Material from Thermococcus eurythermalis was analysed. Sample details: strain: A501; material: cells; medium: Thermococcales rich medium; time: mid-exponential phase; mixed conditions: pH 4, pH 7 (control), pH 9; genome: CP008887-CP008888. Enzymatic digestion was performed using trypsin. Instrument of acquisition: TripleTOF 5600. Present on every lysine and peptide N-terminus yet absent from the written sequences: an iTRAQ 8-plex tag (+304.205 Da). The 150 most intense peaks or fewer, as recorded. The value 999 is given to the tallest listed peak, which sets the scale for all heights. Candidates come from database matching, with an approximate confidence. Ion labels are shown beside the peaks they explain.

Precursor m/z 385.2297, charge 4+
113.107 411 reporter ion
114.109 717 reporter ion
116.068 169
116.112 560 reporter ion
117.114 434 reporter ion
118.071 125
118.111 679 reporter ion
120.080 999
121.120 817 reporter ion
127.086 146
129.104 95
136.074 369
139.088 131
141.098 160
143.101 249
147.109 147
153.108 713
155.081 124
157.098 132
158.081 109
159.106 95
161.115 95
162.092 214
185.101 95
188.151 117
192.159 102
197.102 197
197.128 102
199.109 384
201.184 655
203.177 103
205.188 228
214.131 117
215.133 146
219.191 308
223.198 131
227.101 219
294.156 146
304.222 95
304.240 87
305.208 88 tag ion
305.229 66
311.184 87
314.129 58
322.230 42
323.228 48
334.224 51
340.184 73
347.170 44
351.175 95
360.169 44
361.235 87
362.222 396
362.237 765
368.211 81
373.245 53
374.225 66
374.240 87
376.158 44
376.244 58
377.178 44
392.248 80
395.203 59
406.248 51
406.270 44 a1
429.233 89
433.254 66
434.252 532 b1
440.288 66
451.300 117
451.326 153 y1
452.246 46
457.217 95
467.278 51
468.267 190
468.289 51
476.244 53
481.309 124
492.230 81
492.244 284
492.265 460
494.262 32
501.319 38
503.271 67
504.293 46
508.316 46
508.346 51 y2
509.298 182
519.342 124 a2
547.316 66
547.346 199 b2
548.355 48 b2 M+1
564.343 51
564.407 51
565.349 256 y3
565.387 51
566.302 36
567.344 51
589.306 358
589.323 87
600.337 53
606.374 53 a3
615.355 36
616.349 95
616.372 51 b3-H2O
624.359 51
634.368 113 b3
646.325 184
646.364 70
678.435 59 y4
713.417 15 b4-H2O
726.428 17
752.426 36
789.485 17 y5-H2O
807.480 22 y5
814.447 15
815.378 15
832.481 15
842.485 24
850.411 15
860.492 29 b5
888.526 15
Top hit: ELSPEIGGK
Probability: 90%
Chemical formula: C54[13C]14H116N16[15N]2O21
Calculated mass: 1536.8973 Da
Bonds covered: 8 of 8
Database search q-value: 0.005
Protein match: Uncharacterized protein (TEU_06650, A0A097QUA0)
Residues: 479-487
Neutral mass: 1536.890 Da
Residues whose order the peaks leave open: none